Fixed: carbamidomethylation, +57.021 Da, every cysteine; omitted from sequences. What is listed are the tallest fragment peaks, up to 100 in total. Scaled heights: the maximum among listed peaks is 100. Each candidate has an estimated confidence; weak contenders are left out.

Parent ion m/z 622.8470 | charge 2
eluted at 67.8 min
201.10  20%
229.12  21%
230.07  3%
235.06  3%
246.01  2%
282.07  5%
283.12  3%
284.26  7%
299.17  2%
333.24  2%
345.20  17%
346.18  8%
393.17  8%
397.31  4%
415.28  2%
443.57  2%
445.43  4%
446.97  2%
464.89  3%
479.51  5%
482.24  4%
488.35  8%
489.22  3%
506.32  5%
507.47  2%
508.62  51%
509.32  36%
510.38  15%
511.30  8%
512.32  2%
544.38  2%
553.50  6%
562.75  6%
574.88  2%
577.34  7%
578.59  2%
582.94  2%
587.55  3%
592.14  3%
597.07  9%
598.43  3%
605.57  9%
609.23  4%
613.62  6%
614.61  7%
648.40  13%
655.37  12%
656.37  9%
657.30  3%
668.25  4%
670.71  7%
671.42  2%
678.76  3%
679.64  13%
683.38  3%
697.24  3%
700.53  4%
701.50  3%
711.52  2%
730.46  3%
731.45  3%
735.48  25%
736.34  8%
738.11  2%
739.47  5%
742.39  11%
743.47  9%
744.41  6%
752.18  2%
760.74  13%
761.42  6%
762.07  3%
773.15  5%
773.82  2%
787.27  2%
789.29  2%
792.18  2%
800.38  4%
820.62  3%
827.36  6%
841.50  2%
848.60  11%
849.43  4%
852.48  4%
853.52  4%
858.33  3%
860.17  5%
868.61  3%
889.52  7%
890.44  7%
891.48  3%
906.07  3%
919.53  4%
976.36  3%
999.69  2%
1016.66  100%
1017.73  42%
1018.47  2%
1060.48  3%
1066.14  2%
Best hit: PMPAISAALFAR
Assignment confidence: 99%
Precursor error: +3.8 ppm | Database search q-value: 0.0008 | Neutral mass: 1243.679 Da | Peptide ends: one end was not made by the enzyme | Residues whose order the peaks leave open: P1-M2, F10-R12
Fragment matches:
1016.66  y10
508.62  y10^2
1017.73  y10+i
735.48  y7
229.12  b2
201.10  a2
648.40  y6
848.60  y8
488.35  y4-18
393.17  y3
736.34  y7+i
577.34  y5
506.32  y4
739.47  b8
852.48  b9
397.31  b4
849.43  y8+i
919.53  y9
489.22  y4-18+i
507.47  y4+i

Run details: Taxonomy: Cutibacterium granulosum DSM 20700. Protease: trypsin. Mass spectrometer: Orbitrap Fusion Lumos. Fragmentation method: CID. Fragment m/z values are accurate only to about 0.5.